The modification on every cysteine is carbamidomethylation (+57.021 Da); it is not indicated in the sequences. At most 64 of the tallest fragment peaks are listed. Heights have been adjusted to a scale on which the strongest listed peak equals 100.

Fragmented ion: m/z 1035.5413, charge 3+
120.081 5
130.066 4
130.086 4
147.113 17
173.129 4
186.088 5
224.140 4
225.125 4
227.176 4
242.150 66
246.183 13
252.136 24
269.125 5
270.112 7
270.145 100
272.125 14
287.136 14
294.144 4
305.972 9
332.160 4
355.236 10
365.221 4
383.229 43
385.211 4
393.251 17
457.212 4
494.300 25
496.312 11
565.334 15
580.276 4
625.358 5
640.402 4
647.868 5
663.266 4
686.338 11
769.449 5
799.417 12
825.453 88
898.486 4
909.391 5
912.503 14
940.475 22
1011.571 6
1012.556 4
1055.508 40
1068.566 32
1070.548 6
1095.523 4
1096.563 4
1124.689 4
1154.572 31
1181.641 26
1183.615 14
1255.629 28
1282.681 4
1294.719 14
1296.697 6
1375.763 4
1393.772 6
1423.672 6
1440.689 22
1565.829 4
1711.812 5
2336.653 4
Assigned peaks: 147.11 is y1 +K, 246.18 is y2 +V, 393.25 is y3 +F, 494.30 is y4 +T, 565.33 is y5 +A, 825.45 is y7 +PY, 940.48 is y8 +D, 1055.51 is y9 +D, 1154.57 is y10 +V, 1255.63 is y11 +T, 1440.69 is y13 +GQ, 1711.81 is y16 +GDV, 270.15 is b2 +[Acetyl]-NI, 383.23 is b3 +I, 496.31 is b4 +L, 625.36 is b5 +E, 1068.57 is b9, 1181.64 is b10 +I, 1294.72 is b11 +L, 647.87 is b11 2+, 1393.77 is b12 +V, 1565.83 is b14 +GD, 130.09 is y1-NH3, 1423.67 is y13-NH3, 252.14 is b2-H2O, 365.22 is b3-H2O, 1375.76 is b12-H2O, 242.15 is a2, 355.24 is a3, 186.09 is GQ internal, 227.18 is II internal, 269.13 is GQT-H2O internal, 272.13 is VGD internal, 287.14 is GQT internal, 332.16 is PYA internal, 385.21 is LVGD internal, 580.28 is PYATF internal, 120.08 is imm(F)
Suggested sequence: [Acetyl]-NIILEEGKEILVGDVGQTVDDPYATFVK (85%); else something else (15%)
PTMs: acetylation on the N-terminus | Formula: C140H222N32O47 | Calculated monoisotopic mass: 3103.5965 Da | Intensity explained: 83% | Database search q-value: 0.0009 | Order taken from the database: N1-I2, E6-E9, G13-D14, G16-Q17, P22-Y23

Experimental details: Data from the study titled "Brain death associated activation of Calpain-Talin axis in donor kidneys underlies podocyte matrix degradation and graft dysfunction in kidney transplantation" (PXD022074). The sample was taken from Homo sapiens. The protein sample was treated with trypsin for digestion. The mass spectrometer was Q Exactive HF.